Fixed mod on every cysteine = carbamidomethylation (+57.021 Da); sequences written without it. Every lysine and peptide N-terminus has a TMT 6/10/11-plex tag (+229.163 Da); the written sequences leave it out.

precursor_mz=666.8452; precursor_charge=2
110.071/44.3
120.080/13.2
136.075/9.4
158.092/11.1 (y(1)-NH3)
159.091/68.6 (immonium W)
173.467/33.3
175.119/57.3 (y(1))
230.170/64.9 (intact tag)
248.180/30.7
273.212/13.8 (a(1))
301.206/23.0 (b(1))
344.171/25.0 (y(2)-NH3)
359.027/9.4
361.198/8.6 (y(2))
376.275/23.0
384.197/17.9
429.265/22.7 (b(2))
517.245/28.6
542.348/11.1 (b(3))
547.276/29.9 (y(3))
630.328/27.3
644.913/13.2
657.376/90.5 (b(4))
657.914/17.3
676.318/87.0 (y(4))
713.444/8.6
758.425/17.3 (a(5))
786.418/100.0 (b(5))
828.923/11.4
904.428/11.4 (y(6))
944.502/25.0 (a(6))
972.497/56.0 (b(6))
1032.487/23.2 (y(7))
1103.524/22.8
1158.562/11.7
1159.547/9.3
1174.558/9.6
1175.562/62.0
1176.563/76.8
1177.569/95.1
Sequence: AQLDEWWR
Assignment confidence: 99%
PTMs: only the fixed ones
Molecular formula: C59[13C]4H90N15[15N]O16
Matched intensity: 56%
Bonds covered: 7 of 7
From protein: Nucleoporin NUP133 (NUP133, G0S9A7)
Position in protein: 1314-1321
Neutral mass: 1331.676 Da

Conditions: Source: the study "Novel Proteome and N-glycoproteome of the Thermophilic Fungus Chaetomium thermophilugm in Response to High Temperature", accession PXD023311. The material is from Thermochaetoides thermophila. The protein sample was treated with trypsin for digestion. The fragmentation method was HCD, and the measurements were made on Q Exactive Plus.